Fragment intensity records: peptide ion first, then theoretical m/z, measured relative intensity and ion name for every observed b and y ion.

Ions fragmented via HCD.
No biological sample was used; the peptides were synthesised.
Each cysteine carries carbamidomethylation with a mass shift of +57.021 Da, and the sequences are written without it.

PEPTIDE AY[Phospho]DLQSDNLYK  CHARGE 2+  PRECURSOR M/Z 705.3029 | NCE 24
147.113; 0.14 (y1) / 310.176; 0.22 (y2) / 315.074; 0.42 (b2) / 423.260; 0.06 (y3) /
430.101; 0.90 (b3) / 537.303; 0.09 (y4) / 543.185; 0.42 (b4) / 652.330; 0.15 (y5) /
669.784; 0.04 (y10^2+) / 671.244; 0.29 (b5) / 739.362; 1.00 (y6) / 758.276; 0.05 (b6) /
867.421; 0.65 (y7) / 873.303; 0.03 (b7) / 980.505; 0.24 (y8) / 987.346; 0.03 (b8) /
1095.532; 0.45 (y9) / 1100.430; 0.12 (b9) / 1263.493; 0.05 (b10) / 1338.561; 0.01 (y10)

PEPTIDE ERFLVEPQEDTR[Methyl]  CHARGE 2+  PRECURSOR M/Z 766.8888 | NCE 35
189.135; 0.10 (y1) / 286.151; 0.03 (b2) / 290.182; 1.00 (y2) / 433.219; 0.01 (b3) /
546.303; 0.02 (b4) / 645.372; 0.02 (b5) / 702.367; 0.13 (y11^2+) / 759.363; 0.27 (y6) /
774.414; 0.21 (b6) / 888.406; 0.11 (y7) / 987.474; 0.10 (y8) / 1100.558; 0.09 (y9) /
1128.568; 0.05 (b9) / 1243.595; 0.57 (b10) / 1247.627; 0.09 (y10)

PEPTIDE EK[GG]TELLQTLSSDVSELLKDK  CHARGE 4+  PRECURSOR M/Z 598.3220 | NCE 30
147.113; 0.08 (y1) / 262.140; 0.11 (y2) / 372.188; 0.07 (b2) / 373.226; 0.02 (y6^2+) /
390.235; 0.11 (y3) / 414.727; 0.06 (b6^2+) / 416.742; 0.08 (y7^2+) / 445.245; 0.03 (y12^3+) /
466.277; 0.08 (y8^2+) / 478.756; 0.05 (b7^2+) / 503.319; 0.10 (y4) / 523.790; 0.05 (y9^2+) /
529.280; 0.05 (b8^2+) / 567.306; 0.28 (y10^2+) / 602.278; 0.08 (b4) / 610.822; 1.00 (y11^2+) /
616.403; 0.10 (y5) / 667.364; 0.45 (y12^2+) / 715.362; 0.62 (b5) / 717.888; 1.00 (y13^2+) /
745.445; 0.10 (y6) / 781.917; 0.37 (y14^2+) / 828.446; 0.27 (b6) / 832.477; 0.31 (y7) /
838.459; 0.05 (y15^2+) / 931.546; 0.09 (y8) / 956.505; 0.06 (b7) / 1046.573; 0.07 (y9) /
1133.605; 0.09 (y10) / 1220.637; 0.21 (y11)

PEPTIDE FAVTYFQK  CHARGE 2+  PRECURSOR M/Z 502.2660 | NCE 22
147.113; 0.05 (y1) / 219.113; 0.86 (b2) / 275.171; 0.03 (y2) / 318.181; 0.13 (b3) /
393.213; 0.14 (y6^2+) / 419.229; 0.05 (b4) / 422.240; 0.07 (y3) / 582.292; 0.01 (b5) /
585.303; 0.18 (y4) / 686.351; 0.65 (y5) / 785.419; 1.00 (y6) / 856.456; 0.23 (y7)

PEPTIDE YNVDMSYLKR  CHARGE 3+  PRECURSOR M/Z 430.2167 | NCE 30
175.119; 0.47 (y1) / 208.653; 0.03 (y3^2+) / 278.114; 0.57 (b2) / 290.184; 0.10 (y4^2+) /
303.214; 0.31 (y2) / 333.700; 0.32 (y5^2+) / 377.182; 0.02 (b3) / 399.221; 0.78 (y6^2+) /
416.298; 0.47 (y3) / 456.734; 0.84 (y7^2+) / 492.209; 0.03 (b4) / 506.268; 0.52 (y8^2+) /
563.290; 0.22 (y9^2+) / 579.361; 0.50 (y4) / 666.393; 1.00 (y5) / 797.434; 0.56 (y6) /
912.461; 0.94 (y7) / 1011.529; 0.02 (y8)

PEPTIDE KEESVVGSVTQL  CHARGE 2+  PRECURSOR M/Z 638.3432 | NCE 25
132.102; 0.12 (y1) / 260.160; 0.50 (y2) / 361.208; 0.50 (y3) / 387.187; 0.06 (b3) /
408.709; 0.05 (b8^2+) / 458.243; 0.08 (b9^2+) / 460.277; 0.07 (y4) / 474.219; 0.04 (b4) /
508.767; 0.35 (b10^2+) / 547.309; 0.03 (y5) / 572.796; 0.23 (b11^2+) / 573.288; 0.55 (b5) /
604.330; 0.24 (y6) / 672.356; 0.95 (b6) / 703.398; 0.29 (y7) / 729.378; 0.15 (b7) /
816.410; 0.34 (b8) / 915.478; 1.00 (b9) / 1016.526; 0.74 (b10) / 1144.584; 0.19 (b11)